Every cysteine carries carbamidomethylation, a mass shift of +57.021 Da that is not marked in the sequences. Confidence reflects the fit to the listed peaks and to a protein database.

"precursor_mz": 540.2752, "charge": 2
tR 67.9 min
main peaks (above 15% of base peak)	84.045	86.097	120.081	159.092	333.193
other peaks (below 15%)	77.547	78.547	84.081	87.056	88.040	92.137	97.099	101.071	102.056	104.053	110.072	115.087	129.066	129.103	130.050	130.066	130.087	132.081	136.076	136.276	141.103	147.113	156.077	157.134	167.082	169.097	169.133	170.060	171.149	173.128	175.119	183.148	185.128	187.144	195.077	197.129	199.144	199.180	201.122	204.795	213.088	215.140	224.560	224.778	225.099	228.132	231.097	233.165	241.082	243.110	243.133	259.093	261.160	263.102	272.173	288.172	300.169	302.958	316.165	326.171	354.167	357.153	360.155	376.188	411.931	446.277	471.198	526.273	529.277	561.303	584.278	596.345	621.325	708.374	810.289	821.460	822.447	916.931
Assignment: EELFDLWK - very strong
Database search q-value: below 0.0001
Precursor neutral mass: 1078.536 Da
Fragment assignments:
Imm-L/I: 86.10
Imm-F: 120.08
Imm-E-H2O: 84.05
Imm-W: 159.09
y2: 333.19
a1: 102.06
y5: 708.37
int LFD: 376.19
y4: 561.30
y1: 147.11
a2: 231.10
Imm-K-NH3: 84.08
int LF-CO: 233.17
y1-NH3: 130.09
y6: 821.46
y1-H2O: 129.10
b2-H2O: 241.08
int LF: 261.16
b2: 259.09
int EL-CO: 215.14
y3: 446.28
b3-H2O: 354.17
y2-NH3: 316.17
int FD: 263.10
int LW: 300.17
Imm-D: 88.04
int EL: 243.13

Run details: Proteins were proteolysed with trypsin. Precursor fragmentation: HCD.